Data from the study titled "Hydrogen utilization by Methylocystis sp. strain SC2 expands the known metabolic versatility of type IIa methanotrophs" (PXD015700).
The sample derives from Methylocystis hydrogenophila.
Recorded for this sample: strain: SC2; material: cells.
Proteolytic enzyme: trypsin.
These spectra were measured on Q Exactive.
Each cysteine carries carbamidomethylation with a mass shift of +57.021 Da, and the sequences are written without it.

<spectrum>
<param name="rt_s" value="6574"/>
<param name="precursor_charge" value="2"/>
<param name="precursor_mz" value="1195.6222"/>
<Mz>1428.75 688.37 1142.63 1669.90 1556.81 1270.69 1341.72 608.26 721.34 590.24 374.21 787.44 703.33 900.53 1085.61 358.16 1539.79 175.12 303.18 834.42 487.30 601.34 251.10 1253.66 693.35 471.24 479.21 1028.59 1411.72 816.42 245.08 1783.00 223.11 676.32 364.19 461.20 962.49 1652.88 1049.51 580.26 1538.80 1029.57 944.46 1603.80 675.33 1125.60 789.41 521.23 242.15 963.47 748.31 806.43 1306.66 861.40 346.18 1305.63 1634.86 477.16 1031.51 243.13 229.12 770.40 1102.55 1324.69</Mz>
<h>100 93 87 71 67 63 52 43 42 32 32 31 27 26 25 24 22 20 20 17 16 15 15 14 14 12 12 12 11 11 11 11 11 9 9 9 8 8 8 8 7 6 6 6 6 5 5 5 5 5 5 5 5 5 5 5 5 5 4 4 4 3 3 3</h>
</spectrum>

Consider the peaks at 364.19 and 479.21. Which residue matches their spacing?
Here the gap is 115.02, a match for aspartate (D) with its residue mass of 115.03.

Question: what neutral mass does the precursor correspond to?
2389.230 Da; that is (m/z − 1.00728) times 2.

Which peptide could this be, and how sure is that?
SYLDEILQSAQGGQLVSNLAQR (0.99)

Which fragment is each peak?
175.12 y1 | 223.11 a2 | 229.12 int. LD | 242.15 int. LQ | 243.13 int. EI | 245.08 int. DE | 251.10 b2 | 303.18 y2 | 346.18 b3-H2O | 358.16 int. LDE | 364.19 b3 | 374.21 y3 | 461.20 b4-H2O | 471.24 int. LDEI | 479.21 b4 | 487.30 y4 | 521.23 int. YLDE | 580.26 a5 | 590.24 b5-H2O | 601.34 y5 | 608.26 b5 | 688.37 y6 | 693.35 a6 | 703.33 b6-H2O | 721.34 b6 | 787.44 y7 | 806.43 a7 | 816.42 b7-H2O | 834.42 b7 | 900.53 y8 | 944.46 b8-H2O | 962.49 b8 | 1028.59 y9 | 1031.51 b9-H2O | 1049.51 b9 | 1085.61 y10 | 1125.60 y11-NH3 | 1142.63 y11 | 1253.66 y12-NH3 | 1270.69 y12 | 1305.63 b12 | 1324.69 y13-NH3 | 1341.72 y13 | 1411.72 y14-NH3 | 1428.75 y14 | 1538.80 y15-H2O | 1539.79 y15-NH3 | 1556.81 y15 | 1603.80 b15 | 1652.88 y16-NH3 | 1669.90 y16 | 1783.00 y17

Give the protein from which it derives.
DUF937 domain-containing protein (EHO51_09200, A0A3G8M6S3, Methylocystis rosea), residues 2 to 23 (not unique: other genes encoding it, 1).

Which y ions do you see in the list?
y1, y2, y3, y4, y5, y6, y7, y8, y9, y10, y11, y12, y13, y14, y15, y16 and y17.

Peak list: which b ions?
b2, b3, b4, b5, b6, b7, b8, b9, b12 and b15.

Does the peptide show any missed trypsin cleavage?
No missed cleavages.